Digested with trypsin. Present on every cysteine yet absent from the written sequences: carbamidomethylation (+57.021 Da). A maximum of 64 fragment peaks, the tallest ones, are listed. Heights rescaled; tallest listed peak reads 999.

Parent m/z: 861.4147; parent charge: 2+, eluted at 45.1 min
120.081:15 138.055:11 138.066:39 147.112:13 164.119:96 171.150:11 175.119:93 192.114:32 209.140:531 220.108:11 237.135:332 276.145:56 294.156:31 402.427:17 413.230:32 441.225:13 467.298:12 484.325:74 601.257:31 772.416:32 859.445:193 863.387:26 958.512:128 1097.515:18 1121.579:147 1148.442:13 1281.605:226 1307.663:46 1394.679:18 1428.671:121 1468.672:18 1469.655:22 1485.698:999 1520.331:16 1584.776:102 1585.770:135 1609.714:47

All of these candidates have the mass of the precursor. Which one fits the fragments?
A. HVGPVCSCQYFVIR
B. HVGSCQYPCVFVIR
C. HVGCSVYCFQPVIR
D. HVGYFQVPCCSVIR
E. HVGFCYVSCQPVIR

It is E, HVGFCYVSCQPVIR. Matched b and y fragment ions: 6 for A, 6 for B, 7 for C, 6 for D and 15 for E.

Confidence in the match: secure
Fragment matches: 120.081 is Imm-F, 175.119 is y1, 209.140 is a2, 237.135 is b2, 276.145 is b3-H2O, 294.156 is b3, 413.230 is a4, 441.225 is b4, 467.298 is y4-NH3, 484.325 is y4, 601.257 is b5, 772.416 is y6, 859.445 is y7, 863.387 is b7, 958.512 is y8, 1121.579 is y9, 1281.605 is y10, 1428.671 is y11, 1468.672 is y12-NH3, 1485.698 is y12, 1584.776 is y13, 1585.770 is y13 M+1